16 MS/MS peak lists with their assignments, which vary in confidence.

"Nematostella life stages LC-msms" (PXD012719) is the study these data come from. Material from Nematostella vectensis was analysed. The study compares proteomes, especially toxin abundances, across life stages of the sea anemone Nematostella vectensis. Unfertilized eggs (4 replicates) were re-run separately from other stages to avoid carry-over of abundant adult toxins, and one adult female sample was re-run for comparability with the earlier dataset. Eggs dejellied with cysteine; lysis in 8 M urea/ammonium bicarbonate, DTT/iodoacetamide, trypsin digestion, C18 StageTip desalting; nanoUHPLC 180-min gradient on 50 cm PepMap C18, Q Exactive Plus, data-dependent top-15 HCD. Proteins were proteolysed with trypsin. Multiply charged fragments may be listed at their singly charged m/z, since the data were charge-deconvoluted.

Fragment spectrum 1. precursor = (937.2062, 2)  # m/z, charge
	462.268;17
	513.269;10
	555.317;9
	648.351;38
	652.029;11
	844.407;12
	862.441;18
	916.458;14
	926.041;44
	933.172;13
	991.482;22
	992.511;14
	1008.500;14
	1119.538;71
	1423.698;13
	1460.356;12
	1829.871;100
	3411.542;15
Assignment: no peptide assigned
Measured neutral mass: 1872.398 Da

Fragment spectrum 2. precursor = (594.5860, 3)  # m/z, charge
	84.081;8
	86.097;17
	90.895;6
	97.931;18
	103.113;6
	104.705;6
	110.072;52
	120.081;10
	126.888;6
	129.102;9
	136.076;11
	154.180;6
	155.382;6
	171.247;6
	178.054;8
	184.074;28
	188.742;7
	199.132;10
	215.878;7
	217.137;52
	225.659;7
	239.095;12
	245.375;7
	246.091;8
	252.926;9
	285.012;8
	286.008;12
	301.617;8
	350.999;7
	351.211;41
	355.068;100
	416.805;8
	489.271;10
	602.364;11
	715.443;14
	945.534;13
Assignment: unassigned
Measured neutral mass: 1780.736 Da

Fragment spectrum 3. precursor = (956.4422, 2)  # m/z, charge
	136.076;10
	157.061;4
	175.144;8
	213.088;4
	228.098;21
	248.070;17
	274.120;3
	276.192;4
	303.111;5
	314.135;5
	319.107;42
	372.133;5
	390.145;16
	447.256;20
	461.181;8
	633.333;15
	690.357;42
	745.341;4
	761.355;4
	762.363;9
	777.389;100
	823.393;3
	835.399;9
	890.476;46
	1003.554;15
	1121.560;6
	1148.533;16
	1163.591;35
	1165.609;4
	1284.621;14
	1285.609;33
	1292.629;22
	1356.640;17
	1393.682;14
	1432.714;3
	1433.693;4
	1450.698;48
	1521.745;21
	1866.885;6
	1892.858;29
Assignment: unassigned
Measured neutral mass: 1910.870 Da

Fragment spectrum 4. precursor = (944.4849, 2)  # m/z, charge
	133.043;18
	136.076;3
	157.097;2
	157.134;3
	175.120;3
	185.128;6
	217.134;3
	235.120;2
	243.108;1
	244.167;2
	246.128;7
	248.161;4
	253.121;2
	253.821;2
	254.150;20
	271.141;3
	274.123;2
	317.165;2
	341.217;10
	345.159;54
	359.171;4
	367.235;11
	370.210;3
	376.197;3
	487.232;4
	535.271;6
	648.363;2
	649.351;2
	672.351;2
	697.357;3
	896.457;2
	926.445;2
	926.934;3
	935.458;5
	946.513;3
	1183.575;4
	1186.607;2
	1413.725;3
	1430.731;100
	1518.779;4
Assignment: unknown
Measured neutral mass: 1886.955 Da

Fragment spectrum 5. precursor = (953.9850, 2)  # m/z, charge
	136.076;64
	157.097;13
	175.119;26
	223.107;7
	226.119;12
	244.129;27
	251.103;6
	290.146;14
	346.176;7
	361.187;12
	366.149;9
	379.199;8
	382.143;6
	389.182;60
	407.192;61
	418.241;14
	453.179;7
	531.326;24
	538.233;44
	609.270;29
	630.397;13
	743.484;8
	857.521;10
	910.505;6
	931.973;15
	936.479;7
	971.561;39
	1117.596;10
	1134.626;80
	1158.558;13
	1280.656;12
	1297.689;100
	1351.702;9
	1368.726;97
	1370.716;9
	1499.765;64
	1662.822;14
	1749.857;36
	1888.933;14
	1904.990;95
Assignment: unassigned
Measured neutral mass: 1905.955 Da

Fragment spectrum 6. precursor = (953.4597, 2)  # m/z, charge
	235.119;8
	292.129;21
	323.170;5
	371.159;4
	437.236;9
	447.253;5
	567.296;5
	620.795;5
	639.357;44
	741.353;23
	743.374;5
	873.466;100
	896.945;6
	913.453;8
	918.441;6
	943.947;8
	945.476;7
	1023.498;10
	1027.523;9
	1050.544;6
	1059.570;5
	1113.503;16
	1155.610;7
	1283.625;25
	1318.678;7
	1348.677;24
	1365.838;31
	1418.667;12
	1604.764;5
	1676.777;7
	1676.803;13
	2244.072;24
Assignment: not identified
Measured neutral mass: 1904.905 Da

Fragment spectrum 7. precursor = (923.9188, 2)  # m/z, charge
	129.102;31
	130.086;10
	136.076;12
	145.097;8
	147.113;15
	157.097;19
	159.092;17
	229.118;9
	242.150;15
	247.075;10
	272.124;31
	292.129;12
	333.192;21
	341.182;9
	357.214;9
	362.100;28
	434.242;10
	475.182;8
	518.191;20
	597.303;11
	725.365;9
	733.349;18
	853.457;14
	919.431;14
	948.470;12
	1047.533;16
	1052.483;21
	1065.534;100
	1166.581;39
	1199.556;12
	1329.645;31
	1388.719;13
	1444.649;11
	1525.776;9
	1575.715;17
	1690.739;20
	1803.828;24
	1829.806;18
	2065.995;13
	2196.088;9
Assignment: no confident match
Measured neutral mass: 1845.823 Da

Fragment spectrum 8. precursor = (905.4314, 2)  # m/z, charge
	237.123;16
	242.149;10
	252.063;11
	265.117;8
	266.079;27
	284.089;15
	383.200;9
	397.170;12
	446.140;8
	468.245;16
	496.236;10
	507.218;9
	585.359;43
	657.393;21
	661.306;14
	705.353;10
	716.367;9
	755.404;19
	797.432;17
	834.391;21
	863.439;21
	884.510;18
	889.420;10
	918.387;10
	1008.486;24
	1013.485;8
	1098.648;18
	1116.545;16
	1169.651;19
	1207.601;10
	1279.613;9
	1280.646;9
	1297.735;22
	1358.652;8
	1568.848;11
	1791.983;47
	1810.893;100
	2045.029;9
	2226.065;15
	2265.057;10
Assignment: no peptide assigned
Measured neutral mass: 1808.848 Da

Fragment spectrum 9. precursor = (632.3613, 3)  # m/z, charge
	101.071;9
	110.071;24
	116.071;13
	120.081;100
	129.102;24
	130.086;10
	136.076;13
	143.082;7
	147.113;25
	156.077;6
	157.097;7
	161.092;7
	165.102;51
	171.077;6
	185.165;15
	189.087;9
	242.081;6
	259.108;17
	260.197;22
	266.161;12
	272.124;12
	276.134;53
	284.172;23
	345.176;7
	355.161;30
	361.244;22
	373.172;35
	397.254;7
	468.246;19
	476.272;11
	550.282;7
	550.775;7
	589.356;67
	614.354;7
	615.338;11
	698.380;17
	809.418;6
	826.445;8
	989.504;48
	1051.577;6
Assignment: unassigned
Measured neutral mass: 1894.062 Da

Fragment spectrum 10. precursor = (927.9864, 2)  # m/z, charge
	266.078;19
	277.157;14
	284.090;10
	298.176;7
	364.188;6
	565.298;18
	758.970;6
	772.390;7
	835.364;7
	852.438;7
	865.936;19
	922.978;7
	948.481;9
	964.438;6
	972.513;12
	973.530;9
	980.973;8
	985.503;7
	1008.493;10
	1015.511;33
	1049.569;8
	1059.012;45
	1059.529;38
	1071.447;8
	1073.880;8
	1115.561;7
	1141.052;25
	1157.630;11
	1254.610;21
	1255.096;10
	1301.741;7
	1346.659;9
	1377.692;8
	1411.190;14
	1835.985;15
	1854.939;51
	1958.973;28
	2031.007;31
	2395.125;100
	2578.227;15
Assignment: unidentified
Measured neutral mass: 1853.958 Da

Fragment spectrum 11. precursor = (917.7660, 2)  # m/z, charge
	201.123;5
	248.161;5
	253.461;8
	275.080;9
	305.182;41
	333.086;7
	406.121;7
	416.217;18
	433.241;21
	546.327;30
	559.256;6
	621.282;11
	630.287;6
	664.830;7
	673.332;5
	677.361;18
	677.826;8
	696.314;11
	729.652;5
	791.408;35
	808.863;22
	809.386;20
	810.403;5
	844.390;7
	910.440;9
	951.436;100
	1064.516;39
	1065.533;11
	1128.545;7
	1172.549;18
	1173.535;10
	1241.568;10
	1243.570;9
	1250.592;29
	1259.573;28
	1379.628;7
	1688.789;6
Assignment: unidentified
Measured neutral mass: 1833.517 Da

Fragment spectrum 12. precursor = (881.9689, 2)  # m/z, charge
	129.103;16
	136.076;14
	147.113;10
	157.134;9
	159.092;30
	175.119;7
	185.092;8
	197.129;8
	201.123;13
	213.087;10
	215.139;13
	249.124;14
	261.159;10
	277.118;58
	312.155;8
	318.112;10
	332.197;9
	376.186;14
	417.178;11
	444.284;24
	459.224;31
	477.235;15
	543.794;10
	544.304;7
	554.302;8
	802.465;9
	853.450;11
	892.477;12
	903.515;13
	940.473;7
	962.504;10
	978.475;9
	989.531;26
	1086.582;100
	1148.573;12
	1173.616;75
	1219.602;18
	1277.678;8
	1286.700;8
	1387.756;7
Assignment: unknown
Measured neutral mass: 1761.923 Da

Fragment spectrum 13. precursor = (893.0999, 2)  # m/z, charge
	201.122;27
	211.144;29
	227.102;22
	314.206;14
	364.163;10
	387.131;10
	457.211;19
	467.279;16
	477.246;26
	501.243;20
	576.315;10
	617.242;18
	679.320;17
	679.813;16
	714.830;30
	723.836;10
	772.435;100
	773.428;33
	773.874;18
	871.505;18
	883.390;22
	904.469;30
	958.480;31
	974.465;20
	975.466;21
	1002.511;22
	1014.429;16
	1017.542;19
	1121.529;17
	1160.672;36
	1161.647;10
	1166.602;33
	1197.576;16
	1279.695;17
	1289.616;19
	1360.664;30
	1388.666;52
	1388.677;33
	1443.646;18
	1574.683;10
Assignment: not identified
Measured neutral mass: 1784.185 Da

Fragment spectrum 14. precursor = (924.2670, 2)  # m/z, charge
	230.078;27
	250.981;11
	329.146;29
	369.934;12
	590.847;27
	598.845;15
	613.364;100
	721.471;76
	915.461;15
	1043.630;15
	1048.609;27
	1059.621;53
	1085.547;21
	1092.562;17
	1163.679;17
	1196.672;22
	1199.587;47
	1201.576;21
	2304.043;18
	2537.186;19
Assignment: unknown
Measured neutral mass: 1846.519 Da

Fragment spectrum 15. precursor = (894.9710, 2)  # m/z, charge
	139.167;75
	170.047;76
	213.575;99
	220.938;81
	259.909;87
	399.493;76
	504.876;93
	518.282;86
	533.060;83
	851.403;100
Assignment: unassigned
Measured neutral mass: 1787.927 Da

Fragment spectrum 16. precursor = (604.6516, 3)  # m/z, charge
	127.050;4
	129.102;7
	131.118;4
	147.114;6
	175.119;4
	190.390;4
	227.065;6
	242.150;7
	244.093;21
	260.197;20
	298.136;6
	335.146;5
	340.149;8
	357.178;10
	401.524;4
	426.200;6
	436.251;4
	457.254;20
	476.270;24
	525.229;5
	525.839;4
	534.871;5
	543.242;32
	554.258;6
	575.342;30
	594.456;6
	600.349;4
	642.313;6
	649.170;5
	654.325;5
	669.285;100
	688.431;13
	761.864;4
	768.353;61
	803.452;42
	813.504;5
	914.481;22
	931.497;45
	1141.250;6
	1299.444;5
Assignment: unassigned
Measured neutral mass: 1810.933 Da